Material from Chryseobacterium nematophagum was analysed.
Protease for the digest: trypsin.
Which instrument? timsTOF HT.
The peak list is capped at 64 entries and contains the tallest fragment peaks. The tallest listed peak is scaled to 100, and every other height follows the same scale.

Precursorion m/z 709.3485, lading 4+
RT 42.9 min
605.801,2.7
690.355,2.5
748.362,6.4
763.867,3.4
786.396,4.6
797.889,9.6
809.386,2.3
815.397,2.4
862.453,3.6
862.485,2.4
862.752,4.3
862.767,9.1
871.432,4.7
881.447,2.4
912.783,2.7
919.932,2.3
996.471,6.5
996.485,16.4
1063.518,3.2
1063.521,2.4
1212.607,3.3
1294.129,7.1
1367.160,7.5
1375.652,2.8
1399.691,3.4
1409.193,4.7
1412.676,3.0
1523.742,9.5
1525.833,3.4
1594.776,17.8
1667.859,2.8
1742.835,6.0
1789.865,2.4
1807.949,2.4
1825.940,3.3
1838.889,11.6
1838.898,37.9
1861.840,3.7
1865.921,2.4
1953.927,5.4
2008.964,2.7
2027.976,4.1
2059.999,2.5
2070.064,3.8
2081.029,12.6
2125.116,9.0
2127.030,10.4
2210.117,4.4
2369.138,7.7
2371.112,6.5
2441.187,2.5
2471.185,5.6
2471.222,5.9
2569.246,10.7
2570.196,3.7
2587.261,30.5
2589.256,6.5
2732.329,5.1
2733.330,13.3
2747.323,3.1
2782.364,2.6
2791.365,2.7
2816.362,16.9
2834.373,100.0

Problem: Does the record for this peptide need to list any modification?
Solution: No modifications to list.

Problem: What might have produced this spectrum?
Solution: TFNDFKKDPFATVRPMMTQDVMSK - 99%

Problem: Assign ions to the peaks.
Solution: 786.396 = y_20^3, 797.889 = y_14^2, 862.752 = y_22^3, 871.432 = y_15^2, 881.447 = b_7, 996.485 = b_8, 1367.160 = y_23^2, 1412.676 = b_12, 1523.742 = y_13, 1594.776 = y_14, 1667.859 = b_14, 1838.898 = y_16, 1953.927 = y_17, 2008.964 = b_17-H2O, 2210.117 = y_19, 2371.112 = b_20, 2569.246 = y_22-NH3, 2733.330 = y_23, 2834.373 = precursor

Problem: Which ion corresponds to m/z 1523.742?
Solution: m/z 1523.742 is identified as y_13, representing the last 13 residues (TVRPMMTQDVMSK), charge 1+.

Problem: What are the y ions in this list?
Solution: y13, y14, y15, y16, y17, y19, y20, y22 and y23.

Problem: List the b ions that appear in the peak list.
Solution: b7, b8, b12, b14 and b20.